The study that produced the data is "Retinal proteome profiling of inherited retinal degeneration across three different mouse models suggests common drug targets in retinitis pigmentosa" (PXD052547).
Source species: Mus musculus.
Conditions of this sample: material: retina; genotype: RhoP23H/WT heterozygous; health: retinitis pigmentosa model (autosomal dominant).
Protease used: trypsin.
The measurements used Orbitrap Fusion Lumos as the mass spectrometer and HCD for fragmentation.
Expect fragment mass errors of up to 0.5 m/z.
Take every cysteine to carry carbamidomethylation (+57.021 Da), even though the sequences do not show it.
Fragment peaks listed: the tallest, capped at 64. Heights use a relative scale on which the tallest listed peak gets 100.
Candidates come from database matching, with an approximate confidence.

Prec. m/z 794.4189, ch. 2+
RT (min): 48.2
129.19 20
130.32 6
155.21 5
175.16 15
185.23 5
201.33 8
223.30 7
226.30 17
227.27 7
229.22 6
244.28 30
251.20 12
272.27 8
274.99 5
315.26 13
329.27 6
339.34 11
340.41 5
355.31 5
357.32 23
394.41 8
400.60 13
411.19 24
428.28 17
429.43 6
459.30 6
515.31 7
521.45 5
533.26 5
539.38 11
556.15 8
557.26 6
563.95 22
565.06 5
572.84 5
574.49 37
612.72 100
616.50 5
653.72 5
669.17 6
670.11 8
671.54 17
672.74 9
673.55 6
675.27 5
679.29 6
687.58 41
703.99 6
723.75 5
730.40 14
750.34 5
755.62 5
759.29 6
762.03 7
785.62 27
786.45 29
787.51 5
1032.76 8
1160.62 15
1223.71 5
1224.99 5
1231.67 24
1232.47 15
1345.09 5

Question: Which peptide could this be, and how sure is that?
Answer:
1. KDIAQDMVLYHVR (prob. 99%)

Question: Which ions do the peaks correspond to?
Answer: 687.58 y5, 574.49 y4, 244.28 b2, 786.45 y6, 785.62 prec-H2O++, 411.19 y3 or b4-NH3, 1231.67 y10, 357.32 b3, 428.28 b4, 226.30 b2-H2O, 671.54 b6, 1160.62 y9, 175.16 y1, 730.40 y12++, 339.34 b3-H2O, 539.38 b5-NH3, 672.74 b6 M+1, 556.15 b5 or y4-H2O, 1032.76 y8, 329.27 a3, 429.43 b4 M+1, 459.30 y7++, 616.50 y10++, 787.51 y6 M+1